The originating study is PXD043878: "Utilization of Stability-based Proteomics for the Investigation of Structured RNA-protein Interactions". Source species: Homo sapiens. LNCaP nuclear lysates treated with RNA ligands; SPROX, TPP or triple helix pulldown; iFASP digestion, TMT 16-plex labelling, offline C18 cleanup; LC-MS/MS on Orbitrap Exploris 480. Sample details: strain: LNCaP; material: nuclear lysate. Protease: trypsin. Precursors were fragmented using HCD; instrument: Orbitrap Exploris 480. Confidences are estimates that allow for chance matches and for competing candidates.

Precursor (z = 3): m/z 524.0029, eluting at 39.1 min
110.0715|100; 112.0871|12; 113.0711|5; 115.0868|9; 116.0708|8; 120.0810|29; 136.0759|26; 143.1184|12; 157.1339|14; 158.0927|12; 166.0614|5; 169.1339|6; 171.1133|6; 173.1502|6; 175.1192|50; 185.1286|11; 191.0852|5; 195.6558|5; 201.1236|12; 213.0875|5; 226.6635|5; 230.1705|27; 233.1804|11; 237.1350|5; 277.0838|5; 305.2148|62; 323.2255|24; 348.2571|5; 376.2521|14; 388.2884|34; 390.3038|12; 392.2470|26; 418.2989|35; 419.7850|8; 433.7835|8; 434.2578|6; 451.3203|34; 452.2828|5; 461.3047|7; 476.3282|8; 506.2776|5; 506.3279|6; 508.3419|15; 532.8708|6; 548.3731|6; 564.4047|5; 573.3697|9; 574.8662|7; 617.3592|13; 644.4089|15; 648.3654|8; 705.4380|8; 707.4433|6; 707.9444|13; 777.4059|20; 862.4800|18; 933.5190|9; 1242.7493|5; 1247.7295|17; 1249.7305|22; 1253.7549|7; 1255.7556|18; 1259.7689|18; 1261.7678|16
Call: [TMTpro]-TK[TMTpro]LLLMSR
Estimated confidence: 0.90
Mods: a TMTpro tag on the N-terminus and a TMTpro tag on K2 | Calculated mass: 1568.9933 Da | Bond coverage: 4 of 7 | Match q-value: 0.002 | Protein: RNA-binding protein FXR2 (FXR2, P51116) | Location: 204-211 | Measured neutral mass: 1568.987 Da
Assignments: 175.1192 = y1, 506.2776 = y4, 419.7850 = b2 2+, 476.3282 = b3 2+, 532.8708 = b4 2+, 158.0927 = y1-NH3, 112.0871 = immonium R-NH3, 305.2148 = tag ion